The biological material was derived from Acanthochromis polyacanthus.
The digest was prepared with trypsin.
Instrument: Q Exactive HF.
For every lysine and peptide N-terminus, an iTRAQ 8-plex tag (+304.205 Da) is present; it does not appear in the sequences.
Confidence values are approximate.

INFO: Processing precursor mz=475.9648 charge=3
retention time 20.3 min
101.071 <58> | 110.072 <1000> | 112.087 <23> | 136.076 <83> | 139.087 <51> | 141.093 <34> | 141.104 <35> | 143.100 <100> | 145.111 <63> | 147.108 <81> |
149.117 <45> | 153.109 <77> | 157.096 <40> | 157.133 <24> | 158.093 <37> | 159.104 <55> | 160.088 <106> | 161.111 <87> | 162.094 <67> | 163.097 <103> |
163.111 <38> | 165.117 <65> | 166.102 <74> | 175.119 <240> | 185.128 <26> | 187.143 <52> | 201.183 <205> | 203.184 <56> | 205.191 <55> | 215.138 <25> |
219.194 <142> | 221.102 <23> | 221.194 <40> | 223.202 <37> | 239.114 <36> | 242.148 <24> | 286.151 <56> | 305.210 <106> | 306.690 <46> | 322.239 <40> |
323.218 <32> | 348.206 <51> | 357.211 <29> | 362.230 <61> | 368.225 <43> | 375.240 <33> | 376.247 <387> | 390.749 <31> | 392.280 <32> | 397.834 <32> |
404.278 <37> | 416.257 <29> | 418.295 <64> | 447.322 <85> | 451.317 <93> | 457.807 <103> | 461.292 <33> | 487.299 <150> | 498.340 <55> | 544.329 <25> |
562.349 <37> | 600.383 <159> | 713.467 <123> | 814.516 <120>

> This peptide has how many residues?
Length: 10 residues.

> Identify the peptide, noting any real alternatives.
1. AVHTLIALQR [very high, 99%]

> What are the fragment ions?
175.119: y_1, 416.257: y_3, 487.299: y_4, 600.383: y_5, 713.467: y_6, 814.516: y_7, 376.247: b_1, 306.690: b_3(2+), 357.211: b_4(2+), 158.093: y_1-NH3, 286.151: y_2-NH3, 348.206: b_4-H2O(2+), 461.292: b_6-H2O(2+), 447.322: a_2, 157.133: internal IA-CO, 185.128: internal IA, 187.143: internal TL-CO, 215.138: internal TL, 221.102: internal HT-H2O, 239.114: internal HT, 242.148: internal LQ, 101.071: Imm-Q, 110.072: Imm-H, 112.087: Imm-R-NH3, 305.210: tag ion

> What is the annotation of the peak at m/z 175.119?
m/z 175.119 corresponds to y_1, i.e. the last residue (R), charge 1+.